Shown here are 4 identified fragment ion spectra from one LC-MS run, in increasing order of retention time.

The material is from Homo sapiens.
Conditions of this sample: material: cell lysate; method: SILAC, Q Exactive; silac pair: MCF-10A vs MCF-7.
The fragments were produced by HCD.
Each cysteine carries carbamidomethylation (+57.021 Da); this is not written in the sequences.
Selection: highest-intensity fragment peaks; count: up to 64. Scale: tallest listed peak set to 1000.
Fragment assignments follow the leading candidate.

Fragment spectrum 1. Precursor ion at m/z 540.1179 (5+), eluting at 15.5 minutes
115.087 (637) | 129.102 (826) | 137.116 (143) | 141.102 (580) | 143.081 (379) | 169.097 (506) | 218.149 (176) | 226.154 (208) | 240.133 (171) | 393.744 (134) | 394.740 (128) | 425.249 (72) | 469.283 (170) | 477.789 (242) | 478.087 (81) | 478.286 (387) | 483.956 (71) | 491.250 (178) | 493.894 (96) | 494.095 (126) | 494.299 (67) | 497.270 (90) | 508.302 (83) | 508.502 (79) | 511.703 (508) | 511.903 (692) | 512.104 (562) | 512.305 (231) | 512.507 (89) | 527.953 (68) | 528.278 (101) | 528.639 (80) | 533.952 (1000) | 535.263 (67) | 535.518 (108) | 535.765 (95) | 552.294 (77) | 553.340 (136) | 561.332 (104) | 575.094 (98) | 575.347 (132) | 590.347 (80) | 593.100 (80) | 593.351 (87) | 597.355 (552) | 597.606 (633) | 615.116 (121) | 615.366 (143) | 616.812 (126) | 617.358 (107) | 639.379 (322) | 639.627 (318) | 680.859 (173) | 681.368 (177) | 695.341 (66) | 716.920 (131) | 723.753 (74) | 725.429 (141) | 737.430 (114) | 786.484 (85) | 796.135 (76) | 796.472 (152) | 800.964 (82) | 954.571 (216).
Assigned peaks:
- 218.149: y(2)
- 561.332: y(6)
- 786.484: y(8)
- 393.744: y(8)(2+)
- 954.571: y(10)
- 477.789: y(10)(2+)
- 725.429: y(15)(2+)
- 483.956: y(15)(3+)
- 796.135: y(24)(3+)
- 511.703: y(26)(5+)
- 143.081: b(2)
- 240.133: b(3)
- 716.920: y(15)-17(2+)
- 115.087: a(2)
- 425.249: PKAQ internal
- 511.903: y(26)(5+) isotope
- 512.104: y(26)(5+) 2nd isotope
- 512.305: y(26)(5+) 3rd isotope
- 796.472: y(24)(3+) isotope
Proposed peptide: AAPAPKAQKGQKAPAQKAPAPKASGKKA - 90%
Measured neutral mass: 2695.553 Da

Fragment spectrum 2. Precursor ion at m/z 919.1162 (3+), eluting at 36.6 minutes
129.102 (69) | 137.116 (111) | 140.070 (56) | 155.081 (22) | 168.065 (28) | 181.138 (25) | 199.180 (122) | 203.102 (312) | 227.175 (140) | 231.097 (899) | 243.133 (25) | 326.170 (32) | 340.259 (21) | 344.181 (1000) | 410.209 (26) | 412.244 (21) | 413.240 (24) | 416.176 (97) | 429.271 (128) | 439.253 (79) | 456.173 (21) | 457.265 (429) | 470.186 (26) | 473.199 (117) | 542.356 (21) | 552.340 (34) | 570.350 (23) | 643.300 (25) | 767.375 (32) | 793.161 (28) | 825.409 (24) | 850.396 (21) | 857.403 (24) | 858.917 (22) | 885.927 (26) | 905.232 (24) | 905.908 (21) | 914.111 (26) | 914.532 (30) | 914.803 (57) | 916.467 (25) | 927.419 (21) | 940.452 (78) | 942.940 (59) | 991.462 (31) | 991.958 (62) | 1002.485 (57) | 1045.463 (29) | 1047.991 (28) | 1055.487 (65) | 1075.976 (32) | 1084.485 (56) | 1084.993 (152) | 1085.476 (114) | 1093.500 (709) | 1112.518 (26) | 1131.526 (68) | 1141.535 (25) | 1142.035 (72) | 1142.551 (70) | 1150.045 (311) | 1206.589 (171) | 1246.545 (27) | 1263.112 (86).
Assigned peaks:
- 416.176: y(4)
- 473.199: y(5)
- 643.300: y(7)
- 1002.485: y(11)
- 1131.526: y(12)
- 1246.545: y(13)
- 858.917: y(17)(2+)
- 1093.500: y(21)(2+)
- 1150.045: y(22)(2+)
- 1206.589: y(23)(2+)
- 231.097: b(2)
- 344.181: b(3)
- 457.265: b(4)
- 570.350: b(5)
- 456.173: y(5)-17
- 850.396: y(17)-17(2+)
- 1084.485: y(21)-18(2+)
- 1084.993: y(21)-17(2+)
- 1141.535: y(22)-17(2+)
- 326.170: b(3)-18
- 439.253: b(4)-18
- 552.340: b(5)-18
- 203.102: a(2)
- 429.271: a(4)
- 542.356: a(5)
- 155.081: GP internal
- 199.180: LI-28 internal
- 227.175: LI internal
- 243.133: EL internal
- 340.259: LIL internal
- 470.186: PEQD internal
Proposed peptide: TELILPEQDRKADDESKGSGLGPNEG - 90%
Measured neutral mass: 2754.327 Da

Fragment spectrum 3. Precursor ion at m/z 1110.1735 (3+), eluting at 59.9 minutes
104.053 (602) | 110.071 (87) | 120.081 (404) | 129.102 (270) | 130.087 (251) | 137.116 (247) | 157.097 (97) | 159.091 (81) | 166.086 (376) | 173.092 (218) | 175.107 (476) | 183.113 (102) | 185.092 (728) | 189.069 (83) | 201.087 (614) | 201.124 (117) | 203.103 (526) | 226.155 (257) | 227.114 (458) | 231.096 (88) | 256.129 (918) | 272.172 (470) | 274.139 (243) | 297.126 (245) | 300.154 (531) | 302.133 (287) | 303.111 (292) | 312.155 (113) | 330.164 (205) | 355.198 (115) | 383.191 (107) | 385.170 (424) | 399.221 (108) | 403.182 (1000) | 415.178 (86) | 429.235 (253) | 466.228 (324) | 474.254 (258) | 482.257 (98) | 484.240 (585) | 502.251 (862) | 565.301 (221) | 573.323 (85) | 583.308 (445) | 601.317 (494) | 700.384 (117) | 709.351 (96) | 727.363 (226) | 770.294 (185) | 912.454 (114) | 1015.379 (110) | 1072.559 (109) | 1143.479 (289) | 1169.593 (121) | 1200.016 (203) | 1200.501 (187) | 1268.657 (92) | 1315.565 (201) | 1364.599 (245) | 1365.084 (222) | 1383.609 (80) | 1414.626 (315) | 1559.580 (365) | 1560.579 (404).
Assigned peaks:
- 166.086: y(1)
- 297.126: y(2)
- 770.294: y(9)
- 1015.379: y(12)
- 1559.580: y(18)
- 1143.479: y(24)(2+)
- 1200.016: y(25)(2+)
- 1364.599: y(28)(2+)
- 203.103: b(2)
- 274.139: b(3)
- 403.182: b(4)
- 502.251: b(5)
- 601.317: b(6)
- 700.384: b(7)
- 185.092: b(2)-18
- 256.129: b(3)-18
- 385.170: b(4)-18
- 484.240: b(5)-18
- 583.308: b(6)-18
- 175.107: a(2)
- 474.254: a(5)
- 573.323: a(6)
- 173.092: TA internal
- 183.113: VT-18 internal
- 189.069: GM internal
- 201.087: AE internal
- 201.124: VT internal
- 226.155: PK internal
- 231.096: TE internal
- 300.154: AEV internal
- 302.133: TAE internal
- 303.111: GGMG internal
- 312.155: VTE-18 internal
- 330.164: VTE internal
- 355.198: PKE internal
- 399.221: AEVV internal
- 429.235: VVTE internal
- 727.363: PKEEKD internal
- 104.053: M immonium
- 120.081: F immonium
- 1560.579: y(18) isotope
Proposed peptide: TTAEVVVTEIPKEEKDPGMGAMGGMGGGMGGGMF - 90%
Measured neutral mass: 3327.499 Da

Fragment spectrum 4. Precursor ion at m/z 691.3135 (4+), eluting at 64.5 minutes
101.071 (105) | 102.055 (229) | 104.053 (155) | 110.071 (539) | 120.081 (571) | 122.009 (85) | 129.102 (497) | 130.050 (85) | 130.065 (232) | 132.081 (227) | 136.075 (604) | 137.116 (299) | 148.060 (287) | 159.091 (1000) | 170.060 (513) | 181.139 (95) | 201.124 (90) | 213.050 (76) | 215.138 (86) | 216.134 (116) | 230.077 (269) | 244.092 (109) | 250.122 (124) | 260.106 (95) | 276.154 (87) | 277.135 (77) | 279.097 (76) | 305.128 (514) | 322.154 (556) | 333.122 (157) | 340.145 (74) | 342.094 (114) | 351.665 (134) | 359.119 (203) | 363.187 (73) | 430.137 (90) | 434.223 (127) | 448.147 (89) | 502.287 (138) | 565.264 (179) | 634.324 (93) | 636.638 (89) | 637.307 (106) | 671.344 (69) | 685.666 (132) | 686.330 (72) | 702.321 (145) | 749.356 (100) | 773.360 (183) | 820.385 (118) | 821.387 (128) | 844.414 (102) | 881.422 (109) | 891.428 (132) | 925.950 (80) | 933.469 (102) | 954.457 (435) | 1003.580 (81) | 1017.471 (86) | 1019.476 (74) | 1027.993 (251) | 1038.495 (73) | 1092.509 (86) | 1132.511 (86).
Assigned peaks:
- 148.060: y(1)
- 276.154: y(2)
- 363.187: y(3)
- 434.223: y(4)
- 565.264: y(5)
- 702.321: y(6)
- 351.665: y(6)(2+)
- 773.360: y(7)
- 1017.471: y(9)
- 1132.511: y(10)
- 844.414: y(15)(2+)
- 925.950: y(16)(2+)
- 954.457: y(17)(2+)
- 636.638: y(17)(3+)
- 1027.993: y(18)(2+)
- 685.666: y(18)(3+)
- 1092.509: y(19)(2+)
- 130.050: y(1)-18
- 1019.476: y(18)-17(2+)
- 322.154: a(2)
- 216.134: SK internal
- 230.077: DN internal
- 244.092: NE internal
- 279.097: YD internal
- 340.145: MAH internal
- 359.119: DNE internal
- 102.055: E immonium
- 104.053: M immonium
- 110.071: H immonium
- 120.081: F immonium
- 136.075: Y immonium
- 159.091: W immonium
Proposed peptide: WYDNEFGYSNRVVDLMAHMASKE - 99%
Measured neutral mass: 2761.225 Da